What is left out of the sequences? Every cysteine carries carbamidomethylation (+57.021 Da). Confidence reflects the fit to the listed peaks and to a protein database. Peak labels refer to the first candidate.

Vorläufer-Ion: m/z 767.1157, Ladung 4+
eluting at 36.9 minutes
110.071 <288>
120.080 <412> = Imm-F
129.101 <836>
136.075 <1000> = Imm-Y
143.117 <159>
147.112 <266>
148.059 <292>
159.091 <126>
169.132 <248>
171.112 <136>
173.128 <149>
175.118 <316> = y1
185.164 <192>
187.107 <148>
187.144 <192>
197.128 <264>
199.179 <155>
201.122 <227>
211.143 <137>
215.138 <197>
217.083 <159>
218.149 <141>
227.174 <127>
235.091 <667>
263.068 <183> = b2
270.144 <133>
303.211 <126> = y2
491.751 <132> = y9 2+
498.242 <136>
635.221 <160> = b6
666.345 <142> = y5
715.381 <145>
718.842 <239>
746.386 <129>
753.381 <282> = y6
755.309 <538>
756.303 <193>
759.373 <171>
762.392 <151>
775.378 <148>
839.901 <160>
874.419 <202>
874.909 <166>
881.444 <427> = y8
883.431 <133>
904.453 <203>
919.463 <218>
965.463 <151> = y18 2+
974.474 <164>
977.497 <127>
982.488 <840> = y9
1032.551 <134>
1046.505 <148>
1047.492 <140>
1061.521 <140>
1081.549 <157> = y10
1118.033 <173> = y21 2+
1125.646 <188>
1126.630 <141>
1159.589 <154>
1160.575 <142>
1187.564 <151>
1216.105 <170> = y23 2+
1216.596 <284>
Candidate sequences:
- M(+15.99)DGDSLPVSAFADKADGQYVTGASAYEKR, 0.90
Mods: oxidation on M1; Monoisotopic mass: 3064.4084 Da; Error: +8.2 ppm; Share of listed intensity explained: 32%; Bond coverage: 11 of 28; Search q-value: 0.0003; Measured neutral mass: 3064.434 Da; Stretches of unproven order: M1-D2, G3-L6, P7-V8, S9-F11, A12-Y19, G22-A23, A25-E27

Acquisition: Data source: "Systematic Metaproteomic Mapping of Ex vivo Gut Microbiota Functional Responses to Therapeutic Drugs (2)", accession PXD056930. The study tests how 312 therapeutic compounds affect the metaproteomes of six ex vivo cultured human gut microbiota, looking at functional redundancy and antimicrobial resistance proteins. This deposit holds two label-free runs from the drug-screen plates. Sample conditions: organism: human gut metagenome; material: feces (ex vivo cultured gut microbiota). Protein digestion was performed with trypsin. The instrument in this experiment was Orbitrap Exploris 480; ions were fragmented by HCD.